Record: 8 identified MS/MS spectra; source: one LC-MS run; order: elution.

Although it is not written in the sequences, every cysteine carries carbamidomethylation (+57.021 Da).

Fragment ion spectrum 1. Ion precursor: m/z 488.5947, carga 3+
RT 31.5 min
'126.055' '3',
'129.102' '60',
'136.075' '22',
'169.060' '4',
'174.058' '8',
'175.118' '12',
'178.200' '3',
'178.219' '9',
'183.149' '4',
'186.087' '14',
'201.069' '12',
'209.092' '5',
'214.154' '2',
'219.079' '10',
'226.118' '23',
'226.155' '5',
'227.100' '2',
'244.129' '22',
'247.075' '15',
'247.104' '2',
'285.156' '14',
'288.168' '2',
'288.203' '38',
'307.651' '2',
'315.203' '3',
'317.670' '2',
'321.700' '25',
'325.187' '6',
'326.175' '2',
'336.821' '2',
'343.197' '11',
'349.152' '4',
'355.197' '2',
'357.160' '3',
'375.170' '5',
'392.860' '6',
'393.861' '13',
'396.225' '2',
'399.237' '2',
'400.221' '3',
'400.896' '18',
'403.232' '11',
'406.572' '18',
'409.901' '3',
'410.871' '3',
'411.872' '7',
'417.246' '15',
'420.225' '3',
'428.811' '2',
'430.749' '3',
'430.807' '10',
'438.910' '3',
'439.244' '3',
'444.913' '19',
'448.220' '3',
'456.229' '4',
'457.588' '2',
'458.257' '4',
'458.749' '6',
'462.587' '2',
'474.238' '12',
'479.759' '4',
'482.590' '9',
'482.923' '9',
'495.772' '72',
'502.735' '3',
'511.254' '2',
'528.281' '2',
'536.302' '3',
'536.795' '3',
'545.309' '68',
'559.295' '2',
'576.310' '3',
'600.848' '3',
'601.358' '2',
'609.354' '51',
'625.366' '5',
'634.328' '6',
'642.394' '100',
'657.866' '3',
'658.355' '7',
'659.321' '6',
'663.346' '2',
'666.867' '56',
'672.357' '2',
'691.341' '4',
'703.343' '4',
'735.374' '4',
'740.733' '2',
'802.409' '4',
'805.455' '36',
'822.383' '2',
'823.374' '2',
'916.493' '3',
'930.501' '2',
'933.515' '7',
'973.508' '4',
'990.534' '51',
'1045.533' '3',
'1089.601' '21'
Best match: MDKVGQYPKELR (high)
Intensity explained: 72% | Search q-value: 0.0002
Annotated peaks: 175.12 (y1 +R), 288.20 (y2 +L), 417.25 (y3 +E), 642.39 (y5 +PK), 321.70 (y5(2+)), 805.46 (y6 +Y), 403.23 (y6(2+)), 933.52 (y7 +Q), 990.53 (y8 +G), 495.77 (y8(2+)), 1089.60 (y9 +V), 545.31 (y9(2+)), 609.35 (y10(2+) +K), 406.57 (y10(3+)), 666.87 (y11(2+) +D), 444.91 (y11(3+)), 247.08 (b2 +MD), 375.17 (b3 +K), 474.24 (b4 +V), 659.32 (b6 +GQ), 822.38 (b7 +Y), 399.24 (y3-H2O), 400.22 (y3-NH3), 625.37 (y5-NH3), 916.49 (y7-NH3), 458.26 (y7-H2O(2+)), 458.75 (y7-NH3(2+)), 973.51 (y8-NH3), 536.30 (y9-H2O(2+)), 536.80 (y9-NH3(2+)), 657.87 (y11-H2O(2+)), 658.36 (y11-NH3(2+)), 357.16 (b3-H2O), 456.23 (b4-H2O), 219.08 (a2), 482.59 (precursor-H2O(3+)), 482.92 (precursor-NH3(3+)), 186.09 (internal GQ), 226.16 (internal PK), 244.13 (internal DK), 285.16 (internal VGQ), 349.15 (internal GQY), 355.20 (internal PKE), 448.22 (internal VGQY), 136.08 (immonium Y)
Apparently also in the isolation window: QLTPYAQR (2+), giving 343.20 (b3), 634.33 (y5), 735.37 (y6), 802.41 (b7)

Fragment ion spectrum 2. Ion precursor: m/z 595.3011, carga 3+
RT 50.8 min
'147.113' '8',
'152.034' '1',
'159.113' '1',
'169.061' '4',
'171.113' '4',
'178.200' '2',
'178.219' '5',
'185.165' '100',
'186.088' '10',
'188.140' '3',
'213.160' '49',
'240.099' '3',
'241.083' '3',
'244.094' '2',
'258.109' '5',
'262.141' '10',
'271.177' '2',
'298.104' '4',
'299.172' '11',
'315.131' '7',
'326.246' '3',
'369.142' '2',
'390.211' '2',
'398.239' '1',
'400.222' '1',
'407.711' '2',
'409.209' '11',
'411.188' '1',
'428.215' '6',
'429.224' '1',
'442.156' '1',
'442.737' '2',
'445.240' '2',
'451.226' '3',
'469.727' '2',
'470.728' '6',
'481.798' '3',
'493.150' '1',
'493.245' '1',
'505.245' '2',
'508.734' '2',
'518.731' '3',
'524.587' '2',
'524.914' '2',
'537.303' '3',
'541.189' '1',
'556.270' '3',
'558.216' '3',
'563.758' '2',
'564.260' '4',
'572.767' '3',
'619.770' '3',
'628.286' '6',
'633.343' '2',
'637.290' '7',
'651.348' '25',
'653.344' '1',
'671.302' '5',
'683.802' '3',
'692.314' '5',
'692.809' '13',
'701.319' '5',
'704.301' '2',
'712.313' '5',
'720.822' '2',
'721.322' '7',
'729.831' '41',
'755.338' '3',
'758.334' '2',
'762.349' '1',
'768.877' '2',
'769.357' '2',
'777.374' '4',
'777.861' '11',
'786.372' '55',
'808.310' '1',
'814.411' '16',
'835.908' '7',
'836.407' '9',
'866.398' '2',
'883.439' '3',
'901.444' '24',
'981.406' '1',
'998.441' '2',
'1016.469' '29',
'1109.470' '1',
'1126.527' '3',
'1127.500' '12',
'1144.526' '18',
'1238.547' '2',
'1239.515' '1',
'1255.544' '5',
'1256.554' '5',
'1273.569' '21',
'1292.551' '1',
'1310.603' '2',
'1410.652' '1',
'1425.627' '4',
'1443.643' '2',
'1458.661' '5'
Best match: IVLGQEQDSYGGKFDK (high)
Intensity explained: 83% | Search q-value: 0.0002 | Taxon: Macaca mulatta
Annotated peaks: 147.11 (y1 +K), 262.14 (y2 +D), 409.21 (y3 +F), 537.30 (y4 +K), 651.35 (y6 +GG), 814.41 (y7 +Y), 407.71 (y7(2+)), 901.44 (y8 +S), 451.23 (y8(2+)), 1016.47 (y9 +D), 508.73 (y9(2+)), 1144.53 (y10 +Q), 572.77 (y10(2+)), 1273.57 (y11 +E), 637.29 (y11(2+)), 701.32 (y12(2+) +Q), 1458.66 (y13 +G), 729.83 (y13(2+)), 786.37 (y14(2+) +L), 524.59 (y14(3+)), 835.91 (y15(2+) +V), 213.16 (b2 +IV), 326.25 (b3 +L), 633.34 (y6-H2O), 1126.53 (y10-H2O), 1127.50 (y10-NH3), 563.76 (y10-H2O(2+)), 564.26 (y10-NH3(2+)), 1256.55 (y11-NH3), 628.29 (y11-H2O(2+)), 692.31 (y12-H2O(2+)), 692.81 (y12-NH3(2+)), 720.82 (y13-H2O(2+)), 721.32 (y13-NH3(2+)), 777.37 (y14-H2O(2+)), 777.86 (y14-NH3(2+)), 185.17 (a2), 171.11 (internal LG), 186.09 (internal GQ), 240.10 (internal QE-H2O), 244.09 (internal QD), 258.11 (internal QE), 299.17 (internal LGQ), 315.13 (internal GQE), 390.21 (internal GGKF), 398.24 (internal VLGQ), 428.22 (internal LGQE), 836.41 (y15(2+) isotope)

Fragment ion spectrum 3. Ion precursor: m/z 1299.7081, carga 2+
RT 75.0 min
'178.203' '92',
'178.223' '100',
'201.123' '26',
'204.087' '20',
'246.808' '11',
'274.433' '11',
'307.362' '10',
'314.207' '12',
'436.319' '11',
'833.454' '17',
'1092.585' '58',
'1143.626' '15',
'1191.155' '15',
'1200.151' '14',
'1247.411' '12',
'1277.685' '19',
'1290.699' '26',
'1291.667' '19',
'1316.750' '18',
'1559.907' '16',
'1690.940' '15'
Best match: TVLTPATSHMGSVTIRIPANKEFK (fairly high)
Intensity explained: 38% | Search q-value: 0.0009
Annotated peaks: 833.45 (y7), 1316.75 (y11), 1559.91 (y14 +GSV), 1690.94 (y15 +M), 1092.59 (y20(2+)), 201.12 (b2 +TV), 314.21 (b3 +L), 1191.16 (y22-NH3(2+)), 1290.70 (precursor-H2O(2+))

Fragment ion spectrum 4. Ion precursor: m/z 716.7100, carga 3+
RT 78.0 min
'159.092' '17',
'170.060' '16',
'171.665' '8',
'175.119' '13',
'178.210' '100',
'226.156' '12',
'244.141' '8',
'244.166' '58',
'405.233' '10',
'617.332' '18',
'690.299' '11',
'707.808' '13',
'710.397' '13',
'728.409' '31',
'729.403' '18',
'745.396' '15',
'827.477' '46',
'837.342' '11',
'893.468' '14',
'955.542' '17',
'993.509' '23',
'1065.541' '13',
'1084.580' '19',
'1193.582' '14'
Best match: VVNRASTVQEATFQMELPK (fairly high)
Intensity explained: 53% | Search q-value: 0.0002
Annotated peaks: 244.17 (y2 +PK), 617.33 (y5 +MEL), 745.40 (y6 +Q), 993.51 (y8 +TF), 1193.58 (y10 +EA), 728.41 (b7), 827.48 (b8 +V), 955.54 (b9 +Q), 1084.58 (b10 +E), 226.16 (y2-H2O), 710.40 (b7-H2O), 405.23 (b8-H2O(2+))

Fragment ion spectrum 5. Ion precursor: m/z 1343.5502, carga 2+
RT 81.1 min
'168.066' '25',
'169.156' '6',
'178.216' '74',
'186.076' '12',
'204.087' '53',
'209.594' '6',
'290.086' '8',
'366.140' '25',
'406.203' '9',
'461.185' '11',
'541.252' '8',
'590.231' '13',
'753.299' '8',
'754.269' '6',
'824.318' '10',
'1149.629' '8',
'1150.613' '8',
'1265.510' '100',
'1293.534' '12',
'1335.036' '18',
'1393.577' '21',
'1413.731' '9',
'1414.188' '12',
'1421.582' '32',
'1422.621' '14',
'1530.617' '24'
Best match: [-17.0265]-QYWEYQFQHQPSQEECEGSSR (fairly high)
Intensity explained: 50% | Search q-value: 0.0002
Annotated peaks: 406.20 (y4), 824.32 (y7 +ECE), 1265.51 (y11), 1393.58 (y12 +Q), 1530.62 (y13 +H), 461.19 (b3 +[-17.0265]-QYW), 590.23 (b4 +E), 753.30 (b5 +Y), 1293.53 (b9), 1421.58 (b10 +Q), 1335.04 (precursor-NH3(2+)), 541.25 (internal QFQH)

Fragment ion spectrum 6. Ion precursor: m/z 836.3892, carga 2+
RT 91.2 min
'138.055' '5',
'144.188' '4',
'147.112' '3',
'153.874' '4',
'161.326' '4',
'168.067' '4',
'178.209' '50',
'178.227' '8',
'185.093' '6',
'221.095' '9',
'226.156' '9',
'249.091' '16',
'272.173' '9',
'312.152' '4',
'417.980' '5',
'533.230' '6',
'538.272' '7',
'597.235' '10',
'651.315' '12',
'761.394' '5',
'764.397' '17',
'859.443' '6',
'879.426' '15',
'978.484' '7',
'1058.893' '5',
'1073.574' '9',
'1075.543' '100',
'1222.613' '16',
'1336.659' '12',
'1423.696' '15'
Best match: M[+15.9949]TSNFPVDLSEYPR (high)
Intensity explained: 66% | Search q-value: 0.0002
Annotated peaks: 272.17 (y2 +PR), 651.32 (y5 +SEY), 764.40 (y6 +L), 879.43 (y7 +D), 978.48 (y8 +V), 1075.54 (y9 +P), 538.27 (y9(2+)), 1222.61 (y10 +F), 1336.66 (y11 +N), 1423.70 (y12 +S), 249.09 (b2 +M[+15.9949]T), 597.24 (b5 +SNF), 185.09 (b2-CH4SO), 221.10 (a2)

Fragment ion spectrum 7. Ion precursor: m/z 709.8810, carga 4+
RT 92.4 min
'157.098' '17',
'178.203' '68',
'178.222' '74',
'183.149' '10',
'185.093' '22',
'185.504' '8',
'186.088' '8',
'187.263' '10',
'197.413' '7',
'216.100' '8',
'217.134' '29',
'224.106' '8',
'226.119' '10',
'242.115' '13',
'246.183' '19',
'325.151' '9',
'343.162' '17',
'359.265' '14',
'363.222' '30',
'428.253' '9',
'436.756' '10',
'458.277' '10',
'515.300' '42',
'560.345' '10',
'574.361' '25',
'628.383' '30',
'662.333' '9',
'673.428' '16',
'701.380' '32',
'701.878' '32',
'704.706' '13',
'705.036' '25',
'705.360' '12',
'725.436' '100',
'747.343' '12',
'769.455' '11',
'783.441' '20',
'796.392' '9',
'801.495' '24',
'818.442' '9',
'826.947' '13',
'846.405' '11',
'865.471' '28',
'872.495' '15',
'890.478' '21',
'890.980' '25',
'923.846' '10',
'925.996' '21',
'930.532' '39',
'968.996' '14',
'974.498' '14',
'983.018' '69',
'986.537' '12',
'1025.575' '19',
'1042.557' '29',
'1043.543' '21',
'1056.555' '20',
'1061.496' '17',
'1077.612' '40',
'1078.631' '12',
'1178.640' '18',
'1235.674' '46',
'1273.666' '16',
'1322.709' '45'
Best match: DFLQRPGRQPQAGLSQANFPLGPVSR (fairly high)
Intensity explained: 37% | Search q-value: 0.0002
Annotated peaks: 458.28 (y4), 515.30 (y5 +G), 628.38 (y6 +L), 725.44 (y7 +P), 363.22 (y7(2+)), 872.50 (y8 +F), 436.76 (y8(2+)), 986.54 (y9 +N), 890.48 (b16(2+)), 926.00 (b17(2+) +A), 983.02 (b18(2+) +N), 1056.56 (b19(2+) +F), 704.71 (b19(3+)), 428.25 (y8-NH3(2+)), 1178.64 (b10-NH3), 974.50 (b18-NH3(2+)), 1322.71 (b25-H2O(2+)), 705.04 (b19(3+) isotope), 890.98 (b16(2+) isotope)

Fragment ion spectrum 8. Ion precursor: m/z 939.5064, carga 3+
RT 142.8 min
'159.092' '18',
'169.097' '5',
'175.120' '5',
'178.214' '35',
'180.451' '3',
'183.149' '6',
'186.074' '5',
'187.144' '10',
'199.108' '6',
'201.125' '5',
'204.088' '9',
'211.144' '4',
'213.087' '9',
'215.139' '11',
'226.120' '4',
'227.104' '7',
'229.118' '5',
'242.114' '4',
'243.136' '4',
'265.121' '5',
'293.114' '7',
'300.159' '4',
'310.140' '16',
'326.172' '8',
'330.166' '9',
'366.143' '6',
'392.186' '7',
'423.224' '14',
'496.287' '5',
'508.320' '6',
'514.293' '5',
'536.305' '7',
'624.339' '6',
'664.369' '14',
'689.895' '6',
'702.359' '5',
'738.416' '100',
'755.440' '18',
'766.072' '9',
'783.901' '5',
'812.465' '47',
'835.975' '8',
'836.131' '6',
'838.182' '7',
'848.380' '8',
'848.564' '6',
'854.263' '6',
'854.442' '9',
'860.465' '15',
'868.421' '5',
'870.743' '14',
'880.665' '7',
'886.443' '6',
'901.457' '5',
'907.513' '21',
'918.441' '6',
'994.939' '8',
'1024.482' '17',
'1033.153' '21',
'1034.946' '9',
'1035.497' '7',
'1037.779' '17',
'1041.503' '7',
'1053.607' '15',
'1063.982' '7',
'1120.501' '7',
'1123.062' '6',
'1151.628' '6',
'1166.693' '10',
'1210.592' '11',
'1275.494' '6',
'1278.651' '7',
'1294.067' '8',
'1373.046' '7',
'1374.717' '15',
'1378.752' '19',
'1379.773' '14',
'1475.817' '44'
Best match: TLDLAENQLETLPPDLLQGPLQLER (fairly high)
Intensity explained: 43% | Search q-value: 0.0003
Annotated peaks: 175.12 (y1 +R), 755.44 (y6), 812.47 (y7 +G), 1053.61 (y9 +LQ), 1166.69 (y10 +L), 1378.75 (y12 +PD), 689.90 (y12(2+)), 1475.82 (y13 +P), 738.42 (y13(2+)), 215.14 (b2 +TL), 330.17 (b3 +D), 514.29 (b5 +LA), 1210.59 (b11-H2O), 187.14 (a2), 310.14 (internal PPD), 326.17 (internal PDL), 423.22 (internal LPPD), 624.34 (internal PDLLQG), 664.37 (internal PPDLLQ)

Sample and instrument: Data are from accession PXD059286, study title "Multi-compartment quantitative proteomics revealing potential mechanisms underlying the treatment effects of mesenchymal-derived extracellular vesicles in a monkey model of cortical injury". Source species: Macaca mulatta. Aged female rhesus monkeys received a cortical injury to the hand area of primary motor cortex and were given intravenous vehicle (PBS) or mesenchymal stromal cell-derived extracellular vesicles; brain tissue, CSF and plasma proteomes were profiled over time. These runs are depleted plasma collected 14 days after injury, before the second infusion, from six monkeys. Sample conditions: material: depleted plasma; health: cortical injury of primary motor cortex; time: 14 days after injury (before second infusion). Protease: trypsin. Spectra were recorded on Orbitrap Fusion Lumos using HCD fragmentation.